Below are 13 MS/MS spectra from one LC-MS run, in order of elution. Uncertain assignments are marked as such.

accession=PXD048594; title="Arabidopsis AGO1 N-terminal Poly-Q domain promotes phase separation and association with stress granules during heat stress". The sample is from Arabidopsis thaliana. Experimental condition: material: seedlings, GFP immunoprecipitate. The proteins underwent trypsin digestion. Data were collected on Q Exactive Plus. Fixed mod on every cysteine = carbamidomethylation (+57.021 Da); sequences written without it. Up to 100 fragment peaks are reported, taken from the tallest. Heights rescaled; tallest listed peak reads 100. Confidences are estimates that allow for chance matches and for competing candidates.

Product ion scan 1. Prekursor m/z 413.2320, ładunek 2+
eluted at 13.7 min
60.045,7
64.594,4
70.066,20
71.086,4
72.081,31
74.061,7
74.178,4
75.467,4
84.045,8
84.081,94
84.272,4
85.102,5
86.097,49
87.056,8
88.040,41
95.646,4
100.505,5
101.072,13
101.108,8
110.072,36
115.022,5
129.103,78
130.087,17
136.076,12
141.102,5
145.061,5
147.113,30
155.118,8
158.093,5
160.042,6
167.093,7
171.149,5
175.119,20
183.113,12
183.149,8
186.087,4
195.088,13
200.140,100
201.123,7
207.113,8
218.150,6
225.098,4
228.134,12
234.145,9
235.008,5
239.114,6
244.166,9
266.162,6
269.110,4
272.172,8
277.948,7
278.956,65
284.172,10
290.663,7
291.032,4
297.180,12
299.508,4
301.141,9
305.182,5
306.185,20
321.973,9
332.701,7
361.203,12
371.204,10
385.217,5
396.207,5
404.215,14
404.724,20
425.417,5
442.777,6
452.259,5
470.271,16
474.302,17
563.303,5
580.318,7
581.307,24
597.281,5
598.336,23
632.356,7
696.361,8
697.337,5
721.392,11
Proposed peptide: NIQVSHK
ID confidence: 85%
Close rivals: nothing close
Calculated mass: 824.4505 Da
Intensity explained: 54%
Bond coverage: 5 of 6
Residues whose order the peaks leave open: N1-I2
Explained peaks: {"60.045": "S immonium", "72.081": "V immonium", "84.045": "Q-NH3 immonium", "84.081": "K-NH3 immonium", "86.097": "L/I immonium", "87.056": "a1+", "101.072": "Q immonium", "101.108": "K immonium", "110.072": "H immonium", "129.103": "y1-H2O+", "130.087": "y1-NH3+", "147.113": "y1+", "200.140": "a2+", "228.134": "b2+", "266.162": "y2-H2O+", "284.172": "y2+", "290.663": "y5-H2O++", "371.204": "y3+", "404.724": "p-NH3++", "452.259": "y4-H2O+", "470.271": "y4+", "580.318": "y5-H2O+", "581.307": "y5-NH3+", "598.336": "y5+"}

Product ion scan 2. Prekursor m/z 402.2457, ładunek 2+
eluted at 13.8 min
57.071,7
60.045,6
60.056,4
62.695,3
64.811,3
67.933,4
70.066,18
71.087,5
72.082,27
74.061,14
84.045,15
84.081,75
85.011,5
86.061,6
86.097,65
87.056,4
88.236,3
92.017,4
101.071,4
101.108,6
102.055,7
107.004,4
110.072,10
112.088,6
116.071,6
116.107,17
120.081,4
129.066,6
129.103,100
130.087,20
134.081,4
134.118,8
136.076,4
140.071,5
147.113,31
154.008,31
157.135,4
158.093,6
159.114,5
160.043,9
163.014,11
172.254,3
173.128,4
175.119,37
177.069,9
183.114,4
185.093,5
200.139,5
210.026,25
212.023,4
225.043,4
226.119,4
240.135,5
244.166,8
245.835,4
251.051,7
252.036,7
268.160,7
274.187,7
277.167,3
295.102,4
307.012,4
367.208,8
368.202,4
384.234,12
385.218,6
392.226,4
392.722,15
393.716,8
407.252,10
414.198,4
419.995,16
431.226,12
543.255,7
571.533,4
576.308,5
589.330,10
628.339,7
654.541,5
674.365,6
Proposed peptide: unassigned

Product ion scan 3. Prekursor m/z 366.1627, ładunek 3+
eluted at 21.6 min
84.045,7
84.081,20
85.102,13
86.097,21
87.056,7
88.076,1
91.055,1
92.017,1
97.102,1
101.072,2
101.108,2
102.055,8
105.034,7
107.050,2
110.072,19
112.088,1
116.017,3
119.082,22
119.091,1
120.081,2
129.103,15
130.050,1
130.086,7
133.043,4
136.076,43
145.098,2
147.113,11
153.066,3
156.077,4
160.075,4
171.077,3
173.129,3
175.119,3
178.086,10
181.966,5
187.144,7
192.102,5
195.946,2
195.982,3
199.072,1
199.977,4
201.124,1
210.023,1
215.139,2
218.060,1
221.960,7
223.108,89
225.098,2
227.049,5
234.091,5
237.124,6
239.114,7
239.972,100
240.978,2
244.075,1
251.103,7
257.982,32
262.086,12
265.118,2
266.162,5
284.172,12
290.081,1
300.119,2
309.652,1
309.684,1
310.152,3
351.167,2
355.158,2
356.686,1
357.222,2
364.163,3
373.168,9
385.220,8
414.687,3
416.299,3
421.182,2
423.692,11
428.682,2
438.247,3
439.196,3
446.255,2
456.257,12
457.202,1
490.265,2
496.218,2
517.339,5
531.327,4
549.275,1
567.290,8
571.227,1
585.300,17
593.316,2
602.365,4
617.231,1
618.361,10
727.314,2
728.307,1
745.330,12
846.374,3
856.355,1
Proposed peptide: unassigned

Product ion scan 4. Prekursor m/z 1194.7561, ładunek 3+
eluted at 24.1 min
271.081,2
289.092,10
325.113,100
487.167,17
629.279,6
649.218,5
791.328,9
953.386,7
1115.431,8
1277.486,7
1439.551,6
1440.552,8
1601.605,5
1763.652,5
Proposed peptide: no peptide assigned

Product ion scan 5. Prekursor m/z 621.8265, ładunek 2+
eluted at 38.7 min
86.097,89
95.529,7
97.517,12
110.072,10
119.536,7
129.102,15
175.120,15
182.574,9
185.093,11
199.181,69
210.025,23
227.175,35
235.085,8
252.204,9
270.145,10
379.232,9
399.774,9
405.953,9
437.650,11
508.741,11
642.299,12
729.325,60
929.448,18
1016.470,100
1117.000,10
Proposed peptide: IISTVSSENHR
ID confidence: 85%
Close rivals: nothing close
Calculated mass: 1241.6364 Da
Intensity explained: 72%
Bond coverage: 5 of 10
Residues whose order the peaks leave open: T4-V5, S7-H10
Explained peaks: {"86.097": "L/I immonium", "110.072": "H immonium", "175.120": "y1+", "199.181": "a2+", "227.175": "b2+", "508.741": "y9++", "642.299": "y5+", "729.325": "y6+", "929.448": "y8+", "1016.470": "y9+"}

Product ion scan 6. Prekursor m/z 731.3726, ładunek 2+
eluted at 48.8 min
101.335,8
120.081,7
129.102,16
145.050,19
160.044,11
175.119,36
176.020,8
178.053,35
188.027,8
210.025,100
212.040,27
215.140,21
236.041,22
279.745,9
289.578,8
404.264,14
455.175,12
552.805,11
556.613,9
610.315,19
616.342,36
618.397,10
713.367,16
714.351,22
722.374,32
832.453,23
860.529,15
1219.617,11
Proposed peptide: unknown

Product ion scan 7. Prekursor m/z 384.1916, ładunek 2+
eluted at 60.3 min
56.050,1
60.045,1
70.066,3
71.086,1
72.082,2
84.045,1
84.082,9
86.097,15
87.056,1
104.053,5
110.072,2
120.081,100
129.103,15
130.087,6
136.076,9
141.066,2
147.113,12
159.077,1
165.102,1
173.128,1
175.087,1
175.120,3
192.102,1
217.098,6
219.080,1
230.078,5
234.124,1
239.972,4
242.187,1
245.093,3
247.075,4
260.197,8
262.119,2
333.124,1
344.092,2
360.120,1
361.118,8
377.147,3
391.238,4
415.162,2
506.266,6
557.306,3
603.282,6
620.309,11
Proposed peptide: SAMSMLK
ID confidence: 70%
Close rivals: nothing close
Explained peaks: {"60.045": "a1+", "84.082": "K-NH3 immonium", "86.097": "L/I immonium", "104.053": "M immonium", "129.103": "y1-H2O+", "130.087": "y1-NH3+", "141.066": "b2-H2O+", "147.113": "y1+", "159.077": "b2+", "242.187": "y2-H2O+", "260.197": "y2+", "262.119": "a3+", "377.147": "b4+", "391.238": "y3+"}

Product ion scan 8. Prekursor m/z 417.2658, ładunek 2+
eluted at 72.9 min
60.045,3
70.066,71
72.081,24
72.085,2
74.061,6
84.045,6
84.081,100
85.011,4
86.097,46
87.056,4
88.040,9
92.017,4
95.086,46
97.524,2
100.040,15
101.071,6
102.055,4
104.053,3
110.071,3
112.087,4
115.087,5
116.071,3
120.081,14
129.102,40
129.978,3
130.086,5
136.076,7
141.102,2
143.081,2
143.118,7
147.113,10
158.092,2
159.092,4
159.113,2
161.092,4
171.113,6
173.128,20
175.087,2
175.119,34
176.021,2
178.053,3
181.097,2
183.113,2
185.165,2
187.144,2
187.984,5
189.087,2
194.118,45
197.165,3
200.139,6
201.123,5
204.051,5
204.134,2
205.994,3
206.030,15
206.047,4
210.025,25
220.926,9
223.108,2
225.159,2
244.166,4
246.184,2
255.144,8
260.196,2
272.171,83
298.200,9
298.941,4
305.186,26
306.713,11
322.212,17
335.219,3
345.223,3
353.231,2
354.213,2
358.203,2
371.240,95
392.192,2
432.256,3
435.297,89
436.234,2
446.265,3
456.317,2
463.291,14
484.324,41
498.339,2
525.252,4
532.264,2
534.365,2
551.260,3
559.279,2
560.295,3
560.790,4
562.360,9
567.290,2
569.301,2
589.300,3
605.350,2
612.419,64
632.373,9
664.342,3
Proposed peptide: none found

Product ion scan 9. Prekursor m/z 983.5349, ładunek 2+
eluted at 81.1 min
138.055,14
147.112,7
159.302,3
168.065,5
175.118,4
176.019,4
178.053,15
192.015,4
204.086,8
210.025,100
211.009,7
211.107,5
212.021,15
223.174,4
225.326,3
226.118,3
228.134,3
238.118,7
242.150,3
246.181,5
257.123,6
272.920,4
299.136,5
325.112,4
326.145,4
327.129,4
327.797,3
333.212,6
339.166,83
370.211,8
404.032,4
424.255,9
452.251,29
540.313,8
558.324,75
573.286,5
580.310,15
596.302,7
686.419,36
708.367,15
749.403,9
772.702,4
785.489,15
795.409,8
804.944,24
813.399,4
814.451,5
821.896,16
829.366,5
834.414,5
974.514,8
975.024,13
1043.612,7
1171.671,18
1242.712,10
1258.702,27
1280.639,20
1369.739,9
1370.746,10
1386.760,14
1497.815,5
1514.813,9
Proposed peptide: unassigned

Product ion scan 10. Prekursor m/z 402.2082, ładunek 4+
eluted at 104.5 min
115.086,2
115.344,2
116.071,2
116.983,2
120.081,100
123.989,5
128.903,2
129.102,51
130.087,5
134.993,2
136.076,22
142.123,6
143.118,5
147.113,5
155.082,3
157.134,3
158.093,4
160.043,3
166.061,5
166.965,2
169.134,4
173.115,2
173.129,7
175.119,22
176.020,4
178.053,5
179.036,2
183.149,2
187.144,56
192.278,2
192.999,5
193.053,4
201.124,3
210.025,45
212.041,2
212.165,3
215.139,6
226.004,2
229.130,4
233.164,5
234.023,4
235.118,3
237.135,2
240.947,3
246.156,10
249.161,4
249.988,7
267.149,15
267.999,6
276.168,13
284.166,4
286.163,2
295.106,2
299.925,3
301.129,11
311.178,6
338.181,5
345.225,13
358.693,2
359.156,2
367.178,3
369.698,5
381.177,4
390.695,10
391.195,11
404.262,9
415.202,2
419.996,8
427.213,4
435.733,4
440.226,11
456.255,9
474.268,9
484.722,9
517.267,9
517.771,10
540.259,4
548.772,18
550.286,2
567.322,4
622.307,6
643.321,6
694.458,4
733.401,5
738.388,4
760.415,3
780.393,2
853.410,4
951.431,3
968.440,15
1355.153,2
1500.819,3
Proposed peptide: not identified

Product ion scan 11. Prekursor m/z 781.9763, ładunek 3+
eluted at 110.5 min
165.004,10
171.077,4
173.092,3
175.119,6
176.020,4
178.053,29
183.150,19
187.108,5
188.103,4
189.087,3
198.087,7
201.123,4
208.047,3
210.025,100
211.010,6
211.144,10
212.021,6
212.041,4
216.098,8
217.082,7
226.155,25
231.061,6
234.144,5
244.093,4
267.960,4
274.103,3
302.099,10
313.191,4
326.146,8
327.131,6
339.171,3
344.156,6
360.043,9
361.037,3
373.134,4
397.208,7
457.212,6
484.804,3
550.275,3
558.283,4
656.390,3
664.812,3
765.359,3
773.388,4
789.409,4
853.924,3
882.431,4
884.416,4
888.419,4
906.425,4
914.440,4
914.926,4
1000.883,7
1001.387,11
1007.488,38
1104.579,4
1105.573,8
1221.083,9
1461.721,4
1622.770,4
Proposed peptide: none found

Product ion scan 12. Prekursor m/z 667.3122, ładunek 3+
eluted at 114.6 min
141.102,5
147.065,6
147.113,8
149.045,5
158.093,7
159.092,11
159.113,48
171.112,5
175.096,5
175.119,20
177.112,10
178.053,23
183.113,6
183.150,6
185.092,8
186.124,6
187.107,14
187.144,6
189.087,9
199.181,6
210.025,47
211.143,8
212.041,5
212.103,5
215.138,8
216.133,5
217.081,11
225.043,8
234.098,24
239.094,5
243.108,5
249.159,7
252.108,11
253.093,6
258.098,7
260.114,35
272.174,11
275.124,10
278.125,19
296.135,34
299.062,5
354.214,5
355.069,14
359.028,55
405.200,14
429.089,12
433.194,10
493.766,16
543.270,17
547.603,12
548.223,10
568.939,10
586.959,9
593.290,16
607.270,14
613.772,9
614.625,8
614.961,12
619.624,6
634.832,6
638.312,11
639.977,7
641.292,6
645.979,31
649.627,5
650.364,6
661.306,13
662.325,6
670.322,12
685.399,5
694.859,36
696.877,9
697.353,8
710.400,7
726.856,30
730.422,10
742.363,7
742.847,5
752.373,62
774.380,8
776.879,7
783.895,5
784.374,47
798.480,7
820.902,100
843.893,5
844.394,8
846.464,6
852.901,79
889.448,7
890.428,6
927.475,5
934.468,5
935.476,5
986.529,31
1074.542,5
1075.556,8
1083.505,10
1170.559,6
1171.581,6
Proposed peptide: GTHHDIIGRDQYPM[+15.9949]MGR
ID confidence: 60%
Close rivals: GTHHDIIGRDQYPMM[+15.9949]GR, probability 30%
Explained peaks (best match): {"158.093": "y1-NH3+", "175.119": "y1+", "278.125": "b3-H2O+", "296.135": "b3+", "405.200": "a4+", "433.194": "b4+", "543.270": "y5-CH4SO+", "548.223": "b5+", "568.939": "y14+++", "607.270": "y5+", "613.772": "y10++", "614.625": "y15+++", "614.961": "y15+++ M+1", "645.979": "p-CH4SO+++", "661.306": "b6+", "670.322": "y11++", "694.859": "y12-CH4SO++", "726.856": "y12++", "752.373": "y13-CH4SO++", "774.380": "b7+", "784.374": "y13++", "820.902": "y14-CH4SO++", "843.893": "y14-H2O++", "844.394": "y14-NH3++", "852.901": "y14++"}

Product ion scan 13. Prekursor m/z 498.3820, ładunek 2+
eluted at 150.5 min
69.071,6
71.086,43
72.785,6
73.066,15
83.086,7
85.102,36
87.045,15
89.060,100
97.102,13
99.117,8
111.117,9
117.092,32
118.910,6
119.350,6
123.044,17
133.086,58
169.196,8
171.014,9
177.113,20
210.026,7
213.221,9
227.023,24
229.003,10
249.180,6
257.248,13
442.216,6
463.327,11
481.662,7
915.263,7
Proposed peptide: no confident match